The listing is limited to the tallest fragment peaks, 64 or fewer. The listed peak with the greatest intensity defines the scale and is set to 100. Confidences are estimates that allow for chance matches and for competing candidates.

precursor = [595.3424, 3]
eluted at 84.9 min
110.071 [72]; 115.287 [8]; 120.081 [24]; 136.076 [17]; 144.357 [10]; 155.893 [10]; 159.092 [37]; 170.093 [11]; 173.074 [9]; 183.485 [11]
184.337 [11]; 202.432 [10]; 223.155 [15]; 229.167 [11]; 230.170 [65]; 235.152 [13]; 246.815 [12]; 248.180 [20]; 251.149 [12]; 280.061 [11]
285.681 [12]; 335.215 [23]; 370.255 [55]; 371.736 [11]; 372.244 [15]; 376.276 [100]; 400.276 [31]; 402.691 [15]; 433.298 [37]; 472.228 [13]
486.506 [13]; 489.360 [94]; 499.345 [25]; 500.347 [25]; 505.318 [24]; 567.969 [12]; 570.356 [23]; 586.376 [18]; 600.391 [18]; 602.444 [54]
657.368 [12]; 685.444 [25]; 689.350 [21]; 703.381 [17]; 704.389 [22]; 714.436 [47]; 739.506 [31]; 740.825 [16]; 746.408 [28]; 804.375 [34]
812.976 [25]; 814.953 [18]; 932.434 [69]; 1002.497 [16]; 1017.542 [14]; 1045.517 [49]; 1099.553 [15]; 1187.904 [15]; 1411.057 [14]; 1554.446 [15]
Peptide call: [TMT6plex]-LAC[Carbamidomethyl]DDQIHILK[TMT6plex] [very high, 99%]
Modifications: a TMT 6/10/11-plex tag on the N-terminus, carbamidomethylation on C3 and a TMT 6/10/11-plex tag on K11
Chemical formula: C73[13C]8H136N18[15N]2O22S
Calculated mass: 1783.0068 Da
Error: -0.8 ppm
Cleavages seen: 7 of 10
Measured neutral mass: 1783.005 Da
Annotation:
376.276 y1
489.360 y2
110.071 Imm-H
932.434 b6
230.170 whole tag
370.255 y4^2+
602.444 y3
1045.517 b7
804.375 b5
739.506 y4
689.350 b4

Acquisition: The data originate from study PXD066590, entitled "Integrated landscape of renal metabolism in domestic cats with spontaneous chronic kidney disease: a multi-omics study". The sample under study is from Felis catus. Sample details: material: kidney medulla. The proteins were cleaved with trypsin. Spectra were acquired on Orbitrap Fusion Lumos.